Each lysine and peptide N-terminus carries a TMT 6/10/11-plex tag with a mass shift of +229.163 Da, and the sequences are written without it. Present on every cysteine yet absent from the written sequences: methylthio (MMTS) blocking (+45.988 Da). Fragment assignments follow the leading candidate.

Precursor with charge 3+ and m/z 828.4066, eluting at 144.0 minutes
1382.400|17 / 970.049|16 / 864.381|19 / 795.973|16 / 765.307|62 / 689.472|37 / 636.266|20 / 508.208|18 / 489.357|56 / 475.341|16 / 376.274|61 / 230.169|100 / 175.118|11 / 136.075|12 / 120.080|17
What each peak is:
- intact tag, 230.17
- y1+, 376.27
- y2+, 489.36
- b2+, 508.21
- b3+, 636.27
- y4+, 689.47
- b4+, 765.31
- b5+, 864.38
Best match: CEQEVQSQDQENTSILK
Certainty: 0.90
Formula: C96[13C]8H173N25[15N]2O38S2
Calculated mass: 2482.2085 Da
Explained intensity: 78%
Bonds covered: 7 of 16
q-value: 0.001

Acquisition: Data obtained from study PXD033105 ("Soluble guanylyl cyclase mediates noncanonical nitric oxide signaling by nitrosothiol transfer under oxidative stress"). Organisms in this study: Mus musculus and Rattus norvegicus. Protease for the digest: trypsin. The experiment used Q Exactive HF as its mass spectrometer.